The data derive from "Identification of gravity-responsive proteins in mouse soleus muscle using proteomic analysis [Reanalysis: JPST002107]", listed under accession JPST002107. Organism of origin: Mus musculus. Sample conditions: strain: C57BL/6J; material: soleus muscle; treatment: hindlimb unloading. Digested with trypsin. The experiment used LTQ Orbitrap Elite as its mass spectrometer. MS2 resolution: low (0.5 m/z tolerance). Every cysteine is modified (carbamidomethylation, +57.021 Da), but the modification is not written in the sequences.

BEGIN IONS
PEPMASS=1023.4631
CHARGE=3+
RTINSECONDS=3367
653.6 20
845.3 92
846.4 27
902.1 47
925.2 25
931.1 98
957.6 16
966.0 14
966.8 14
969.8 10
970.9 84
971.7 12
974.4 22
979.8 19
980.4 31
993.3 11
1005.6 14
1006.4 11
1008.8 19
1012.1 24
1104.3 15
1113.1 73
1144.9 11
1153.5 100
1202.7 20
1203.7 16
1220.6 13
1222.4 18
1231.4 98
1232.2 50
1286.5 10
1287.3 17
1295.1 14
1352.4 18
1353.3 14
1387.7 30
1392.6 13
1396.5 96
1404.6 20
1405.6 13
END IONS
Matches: {"MFSNQGVCTLEIRKPSPYDGGTYCCK": "90%"}
Modified residues: only the fixed ones; Chemical formula: C130H202N36O42S4; Monoisotopic mass: 3067.3660 Da; Error: +0.5 ppm; Intensity explained: 44%; Bonds covered: 10 of 25; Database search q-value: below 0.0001; From protein: Myosin-binding protein C, slow-type (Mybpc1, A0A571BEN1); Taxon: Mus musculus
Peak identities:
845.3	y7
1404.6	y12
966.0	y16++
1153.5	y19++
1202.7	y20++
1231.4	y21++
1295.1	y22++
1352.4	y23++
931.1	y24+++
925.2	b16++
1220.6	y10 or b22++
846.4	y7 13C
1405.6	y12 13C